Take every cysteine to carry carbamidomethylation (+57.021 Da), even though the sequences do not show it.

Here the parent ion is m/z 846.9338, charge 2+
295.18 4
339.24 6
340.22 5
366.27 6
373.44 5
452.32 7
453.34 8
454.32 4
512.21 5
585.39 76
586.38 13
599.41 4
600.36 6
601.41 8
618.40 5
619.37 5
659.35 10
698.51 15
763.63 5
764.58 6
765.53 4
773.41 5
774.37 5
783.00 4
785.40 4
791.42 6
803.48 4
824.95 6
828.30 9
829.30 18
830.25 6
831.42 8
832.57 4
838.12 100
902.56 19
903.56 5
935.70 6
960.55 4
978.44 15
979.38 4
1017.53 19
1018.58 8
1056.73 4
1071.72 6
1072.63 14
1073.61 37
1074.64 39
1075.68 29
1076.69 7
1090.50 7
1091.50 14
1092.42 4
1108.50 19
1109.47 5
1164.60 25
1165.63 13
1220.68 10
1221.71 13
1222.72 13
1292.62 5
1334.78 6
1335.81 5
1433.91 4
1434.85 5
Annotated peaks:
373.44  y3
585.39  y5
698.51  y6
902.56  y8
1017.53  y9
1164.60  y10
783.00  y15(2+)
791.42  b8
1108.50  b11
512.21  b6-17
659.35  b7-17
773.41  b8-18
831.42  b9-17
978.44  b10-17
1090.50  b11-18
1091.50  b11-17
838.12  precursor-18(2+)
586.38  y5 M+1
832.57  b9-17 M+1
903.56  y8 M+1
979.38  b10-17 M+1
1018.58  y9 M+1
1092.42  b11-17 M+1
1109.47  b11 M+1
1165.63  y10 M+1
Best hit: QGGSAQFDGFIPDLLK [very strong]
Theoretical neutral mass: 1691.8519 Da

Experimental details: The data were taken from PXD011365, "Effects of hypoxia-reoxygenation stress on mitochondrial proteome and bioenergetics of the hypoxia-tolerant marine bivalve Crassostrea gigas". In terms of species, the sample is from Magallana gigas. The study asks how hypoxia-reoxygenation stress changes mitochondrial function and the mitochondrial proteome and phosphoproteome of the hypoxia-tolerant Pacific oyster. Gill mitochondria from oysters exposed to normoxia (control), 24 h hypoxia, or hypoxia followed by 1 h reoxygenation were analysed. Total mitochondrial proteome (n=3 per condition) and phosphoprotein-enriched fractions (n=5 per condition) were measured. Conditions of this sample: material: gill mitochondria; extract: phosphoprotein-enriched mitochondrial proteins. The proteins were cleaved with trypsin. Ion dissociation was performed by CID. Fragment tolerance: 0.5 m/z.